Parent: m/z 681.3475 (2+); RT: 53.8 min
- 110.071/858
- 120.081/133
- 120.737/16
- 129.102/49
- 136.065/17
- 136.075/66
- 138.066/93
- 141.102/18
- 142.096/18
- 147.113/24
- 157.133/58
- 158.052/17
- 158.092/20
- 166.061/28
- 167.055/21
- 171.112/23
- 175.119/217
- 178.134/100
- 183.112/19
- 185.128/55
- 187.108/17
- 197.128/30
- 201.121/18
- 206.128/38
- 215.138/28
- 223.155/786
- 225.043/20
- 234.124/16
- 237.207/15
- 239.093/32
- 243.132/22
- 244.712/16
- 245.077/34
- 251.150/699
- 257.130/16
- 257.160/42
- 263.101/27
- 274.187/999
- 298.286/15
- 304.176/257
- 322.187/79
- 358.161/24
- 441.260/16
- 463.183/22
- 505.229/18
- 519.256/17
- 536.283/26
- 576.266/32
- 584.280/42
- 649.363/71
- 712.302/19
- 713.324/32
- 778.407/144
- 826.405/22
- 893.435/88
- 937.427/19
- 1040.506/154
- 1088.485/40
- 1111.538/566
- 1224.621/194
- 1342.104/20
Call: HLAFDELFDVR
Match probability: 0.99
Elemental formula: C63H92N16O18; Calculated mass: 1360.6776 Da; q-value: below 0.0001; Neutral mass: 1360.680 Da; Order not fixed by the main ion series: F8-D9
Assignments:
  110.071 imm. H
  120.081 imm. F
  157.133 internal LA-CO
  158.092 y1-NH3
  175.119 y1
  185.128 internal LA
  215.138 internal EL-CO
  223.155 a2
  243.132 internal EL
  245.077 internal DE
  251.150 b2
  257.160 y2-NH3
  263.101 internal FD
  274.187 y2
  304.176 b3-H2O
  322.187 b3
  358.161 internal DEL
  463.183 internal AFDE
  505.229 internal FDEL
  519.256 y4-NH3
  536.283 y4
  584.280 b5
  649.363 y5
  713.324 b6
  778.407 y6
  826.405 b7
  893.435 y7
  1040.506 y8
  1111.538 y9
  1224.621 y10

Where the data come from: Cleavage enzyme: trypsin. Note that the data were acquired on Q Exactive with HCD fragmentation.